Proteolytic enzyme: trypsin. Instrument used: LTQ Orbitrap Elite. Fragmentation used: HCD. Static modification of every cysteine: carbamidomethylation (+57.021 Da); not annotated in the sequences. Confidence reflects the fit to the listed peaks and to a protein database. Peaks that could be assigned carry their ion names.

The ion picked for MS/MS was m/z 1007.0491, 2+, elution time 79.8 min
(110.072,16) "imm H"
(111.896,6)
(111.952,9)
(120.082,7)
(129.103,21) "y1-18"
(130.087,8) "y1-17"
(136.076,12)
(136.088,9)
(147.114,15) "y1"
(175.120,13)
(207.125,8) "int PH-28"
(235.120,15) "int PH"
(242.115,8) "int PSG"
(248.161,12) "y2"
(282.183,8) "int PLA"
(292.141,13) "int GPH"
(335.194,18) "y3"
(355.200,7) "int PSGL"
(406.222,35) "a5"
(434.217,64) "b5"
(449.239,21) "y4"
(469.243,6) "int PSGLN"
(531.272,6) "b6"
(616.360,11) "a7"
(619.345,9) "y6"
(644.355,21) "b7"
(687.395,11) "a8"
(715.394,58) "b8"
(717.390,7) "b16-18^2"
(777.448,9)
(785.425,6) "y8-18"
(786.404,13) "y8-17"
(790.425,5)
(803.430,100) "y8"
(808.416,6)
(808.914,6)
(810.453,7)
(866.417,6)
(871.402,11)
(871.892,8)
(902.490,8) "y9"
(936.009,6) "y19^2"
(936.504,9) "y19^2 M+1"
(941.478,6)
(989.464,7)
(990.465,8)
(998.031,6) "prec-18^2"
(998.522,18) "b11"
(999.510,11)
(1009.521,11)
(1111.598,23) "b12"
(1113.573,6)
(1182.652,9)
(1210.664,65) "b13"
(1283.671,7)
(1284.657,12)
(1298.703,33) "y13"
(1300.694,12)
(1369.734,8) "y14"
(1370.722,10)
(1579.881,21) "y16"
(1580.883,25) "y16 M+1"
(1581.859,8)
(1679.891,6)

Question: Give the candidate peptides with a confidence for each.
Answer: AAGPHPLAPEGLVPSGLNSTK
Confidence: 0.99
Lower-ranked matches: none